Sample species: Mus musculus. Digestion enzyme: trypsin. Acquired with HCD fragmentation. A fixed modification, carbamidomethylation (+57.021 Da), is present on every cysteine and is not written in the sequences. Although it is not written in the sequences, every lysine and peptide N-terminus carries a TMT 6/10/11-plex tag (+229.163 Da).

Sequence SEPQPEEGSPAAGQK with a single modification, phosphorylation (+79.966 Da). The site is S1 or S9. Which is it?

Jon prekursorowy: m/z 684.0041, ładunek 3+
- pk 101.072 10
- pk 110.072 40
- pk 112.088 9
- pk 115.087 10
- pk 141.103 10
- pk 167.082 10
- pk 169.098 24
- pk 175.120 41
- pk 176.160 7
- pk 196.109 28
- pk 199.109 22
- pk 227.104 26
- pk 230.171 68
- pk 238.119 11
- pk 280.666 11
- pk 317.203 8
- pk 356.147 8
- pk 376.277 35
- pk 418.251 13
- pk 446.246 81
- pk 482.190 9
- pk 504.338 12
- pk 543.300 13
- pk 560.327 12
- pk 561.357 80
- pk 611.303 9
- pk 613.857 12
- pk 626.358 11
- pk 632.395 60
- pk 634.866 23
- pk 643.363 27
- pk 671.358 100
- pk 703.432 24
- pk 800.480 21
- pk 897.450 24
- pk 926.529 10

The modification resides on S9; written in full, SEPQPEEGS(ph)PAAGQK. Evidence: b2 at 446.246, b4 at 671.358 and b6 at 897.450. Fits S9. Does not fit S1.

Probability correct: 99%
Peak labels:
376.277 y1
504.338 y2
561.357 y3
632.395 y4
703.432 y5
800.480 y6
317.203 b1
446.246 b2
543.300 b3
671.358 b4
897.450 b6
926.529 y8-H3PO4
418.251 a2
643.363 a4
141.103 int(PA-CO)
169.098 int(PA)
199.109 int(EP-CO)
227.104 int(EP)
356.147 int(PEE)
101.072 immonium Q
230.171 tag ion